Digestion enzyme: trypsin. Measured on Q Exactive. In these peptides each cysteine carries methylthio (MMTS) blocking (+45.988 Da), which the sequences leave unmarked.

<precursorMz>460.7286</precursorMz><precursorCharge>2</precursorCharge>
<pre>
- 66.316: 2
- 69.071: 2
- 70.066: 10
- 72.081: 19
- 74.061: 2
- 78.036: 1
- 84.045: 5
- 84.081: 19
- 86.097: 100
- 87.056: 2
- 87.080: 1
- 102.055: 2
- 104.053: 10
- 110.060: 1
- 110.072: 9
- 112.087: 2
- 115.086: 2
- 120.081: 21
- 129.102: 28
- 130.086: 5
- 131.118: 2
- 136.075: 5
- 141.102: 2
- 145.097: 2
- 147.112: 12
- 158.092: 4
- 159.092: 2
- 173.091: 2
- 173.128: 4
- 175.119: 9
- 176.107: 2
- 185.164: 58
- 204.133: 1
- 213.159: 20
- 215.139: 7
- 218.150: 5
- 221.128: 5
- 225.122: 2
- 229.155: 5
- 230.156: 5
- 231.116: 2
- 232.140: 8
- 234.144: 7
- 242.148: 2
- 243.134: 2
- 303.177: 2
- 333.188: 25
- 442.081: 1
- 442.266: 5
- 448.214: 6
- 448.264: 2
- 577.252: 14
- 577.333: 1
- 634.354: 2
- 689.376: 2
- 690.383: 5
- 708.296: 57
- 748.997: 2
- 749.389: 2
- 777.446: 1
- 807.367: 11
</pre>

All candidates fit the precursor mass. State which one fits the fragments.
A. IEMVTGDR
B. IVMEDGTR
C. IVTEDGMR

It is B, IVMEDGTR. For the b and y ions, the match counts are 4 for A, 7 for B and 4 for C.

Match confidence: secure
Annotated peaks: L/I immonium = 86.097 | a2 = 185.164 | y6 = 708.296 | y3 = 333.188 | b2 = 213.159 | V immonium = 72.081 | y5 = 577.252 | y7 = 807.367 | M immonium = 104.053 | y1 = 175.119 | y4 = 448.214 | E-H2O immonium = 84.045 | y1-NH3 = 158.092 | E immonium = 102.055 | T immonium = 74.061 | R-NH3 immonium = 112.087 | int VM = 231.116